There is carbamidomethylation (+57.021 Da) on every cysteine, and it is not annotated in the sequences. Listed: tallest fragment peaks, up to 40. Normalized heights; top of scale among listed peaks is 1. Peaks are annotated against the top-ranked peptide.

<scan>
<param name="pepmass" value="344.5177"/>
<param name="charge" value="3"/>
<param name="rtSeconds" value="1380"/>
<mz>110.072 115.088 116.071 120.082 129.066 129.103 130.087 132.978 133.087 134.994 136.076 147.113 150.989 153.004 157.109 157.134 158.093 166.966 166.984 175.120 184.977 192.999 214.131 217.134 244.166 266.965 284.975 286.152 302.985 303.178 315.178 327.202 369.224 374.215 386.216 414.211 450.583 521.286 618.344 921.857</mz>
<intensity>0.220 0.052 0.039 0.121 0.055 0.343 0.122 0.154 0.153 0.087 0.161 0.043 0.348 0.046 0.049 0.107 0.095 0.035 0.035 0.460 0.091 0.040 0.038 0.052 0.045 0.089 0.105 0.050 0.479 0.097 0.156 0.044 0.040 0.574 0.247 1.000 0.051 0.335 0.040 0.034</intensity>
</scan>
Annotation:
120.082 immonium F
157.109 y1-18
158.093 y1-17
175.120 y1
214.131 b2
286.152 y2-17
303.178 y2
315.178 a3
374.215 y3
386.216 a4
414.211 b4
521.286 y4
618.344 y5
Sequence: RGEAPFAQR (confidence 99%)
Modifications: none; Molecular formula: C44H70N16O13; Monoisotopic mass: 1030.5308 Da; Precursor mass error: +0.4 ppm; Matched intensity: 52%; Bonds covered: 6 of 8; Protein match: Cytochrome c oxidase assembly factor 3 homolog, mitochondrial (COA3, Q9Y2R0); Location: 14-22; Neutral mass: 1030.531 Da

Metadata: The sample is from Homo sapiens. The protein sample was treated with trypsin for digestion. Frag. method: HCD.